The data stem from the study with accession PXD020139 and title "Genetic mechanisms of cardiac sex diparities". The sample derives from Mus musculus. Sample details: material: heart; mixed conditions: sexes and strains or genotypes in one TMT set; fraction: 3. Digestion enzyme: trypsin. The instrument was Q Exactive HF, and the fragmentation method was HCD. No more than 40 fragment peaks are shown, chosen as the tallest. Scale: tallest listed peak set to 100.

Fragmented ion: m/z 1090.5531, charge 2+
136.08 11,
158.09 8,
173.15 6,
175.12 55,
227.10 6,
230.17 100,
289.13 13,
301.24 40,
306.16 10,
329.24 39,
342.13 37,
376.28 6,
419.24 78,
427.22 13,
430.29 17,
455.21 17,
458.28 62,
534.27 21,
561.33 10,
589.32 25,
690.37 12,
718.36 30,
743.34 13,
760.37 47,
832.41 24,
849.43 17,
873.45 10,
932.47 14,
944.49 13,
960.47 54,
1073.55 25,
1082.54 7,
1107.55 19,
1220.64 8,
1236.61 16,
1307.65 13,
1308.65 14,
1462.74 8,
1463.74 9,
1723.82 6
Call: [TMT6plex]-VEMENQIYAIPEDIMR (near certain, 99%)
PTMs: a TMT 6/10/11-plex tag on the N-terminus
Chemical formula: C92[13C]4H155N22[15N]O30S2
Calculated mass: 2179.0856 Da
Precursor mass error: +2.8 ppm
Bonds covered: 14 of 15
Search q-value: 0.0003
Precursor neutral mass: 2179.092 Da
Fragment annotation:
175.12: y1
306.16: y2
419.24: y3
534.27: y4
760.37: y6
873.45: y7
944.49: y8
1107.55: y9
1220.64: y10
1462.74: y12
329.24: b1
458.28: b2
589.32: b3
718.36: b4
832.41: b5
960.47: b6
1073.55: b7
1236.61: b8
1307.65: b9
158.09: y1-NH3
289.13: y2-NH3
743.34: y6-NH3
301.24: a1
430.29: a2
561.33: a3
690.37: a4
932.47: a6
227.10: PE internal
342.13: PED internal
455.21: IPED internal
136.08: imm(Y)
230.17: cleaved tag
1308.65: b9 13C
1463.74: y12 13C